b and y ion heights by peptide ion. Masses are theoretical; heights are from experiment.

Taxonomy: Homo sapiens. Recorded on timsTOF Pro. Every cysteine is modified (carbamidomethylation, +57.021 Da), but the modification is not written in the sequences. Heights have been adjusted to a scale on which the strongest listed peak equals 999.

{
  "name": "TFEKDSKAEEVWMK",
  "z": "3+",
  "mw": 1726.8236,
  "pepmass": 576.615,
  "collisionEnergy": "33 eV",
  "msms": {"1020.518": [474, "y8"], "892.423": [318, "y7"], "836.415": [324, "b7"], "821.386": [642, "y6"], "813.895": [130, "y13++"], "740.361": [681, "y12++"], "692.344": [214, "y5"], "675.840": [525, "y11++"], "621.288": [175, "b5"], "583.272": [999, "b10++"], "563.301": [221, "y4"], "510.763": [331, "y8++"], "464.233": [409, "y3"], "278.153": [260, "y2"], "249.123": [759, "b2"]}
}

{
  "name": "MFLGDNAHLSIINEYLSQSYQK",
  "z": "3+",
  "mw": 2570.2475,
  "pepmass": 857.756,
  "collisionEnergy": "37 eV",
  "msms": {"1259.590": [65, "y10"], "1220.611": [599, "y21++"], "1213.078": [623, "b21++"], "1147.077": [329, "y20++"], "1145.547": [582, "y9"], "1090.535": [217, "y19++"], "1086.504": [529, "b10"], "1016.505": [141, "y8"], "999.472": [458, "b9"], "947.489": [452, "y16++"], "911.970": [376, "y15++"], "859.914": [552, "b15++"], "853.441": [999, "y7"], "778.382": [717, "b14++"], "749.329": [300, "b7"], "743.383": [452, "y12++"], "740.357": [500, "y6"], "713.861": [688, "b13++"], "686.841": [494, "y11++"], "678.292": [147, "b6"], "653.325": [241, "y5"], "600.298": [629, "b11++"], "573.277": [564, "y9++"], "525.267": [400, "y4"], "500.239": [494, "b9++"], "449.222": [417, "b4"], "438.235": [423, "y3"], "279.116": [435, "b2"], "263.137": [53, "y4++"]}
}

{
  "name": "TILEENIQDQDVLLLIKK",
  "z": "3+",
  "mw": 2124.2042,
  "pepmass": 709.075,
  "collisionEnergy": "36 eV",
  "msms": {"1312.783": [709, "y11"], "1184.725": [717, "y10"], "1069.698": [401, "y9"], "956.044": [675, "y16++"], "899.501": [999, "y15++"], "834.980": [777, "y14++"], "826.612": [854, "y7"], "656.895": [444, "y11++"], "614.460": [623, "y5"], "586.308": [709, "b5"], "501.376": [640, "y4"]}
}

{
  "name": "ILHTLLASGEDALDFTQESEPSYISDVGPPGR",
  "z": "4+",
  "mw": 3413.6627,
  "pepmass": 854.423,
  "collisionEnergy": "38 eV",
  "msms": {"1244.627": [121, "y12"], "1150.610": [383, "b11"], "983.463": [495, "y18++"], "906.541": [168, "b9"], "897.479": [821, "y9"], "784.395": [233, "y8"], "697.363": [635, "y7"], "622.817": [980, "y12++"], "582.336": [458, "y6"], "578.366": [999, "b5"], "483.267": [373, "y5"], "426.246": [598, "y4"], "364.234": [635, "b3"]}
}

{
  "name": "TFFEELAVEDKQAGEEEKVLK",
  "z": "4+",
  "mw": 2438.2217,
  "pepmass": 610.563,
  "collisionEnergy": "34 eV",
  "msms": {"931.509": [847, "y8"], "874.488": [380, "y7"], "801.423": [932, "y14++"], "751.888": [695, "y13++"], "745.445": [828, "y6"], "687.367": [913, "y12++"], "629.854": [999, "y11++"], "616.403": [409, "y5"], "487.360": [771, "y4"], "396.192": [542, "b3"], "359.265": [970, "y3"], "260.197": [200, "y2"]}
}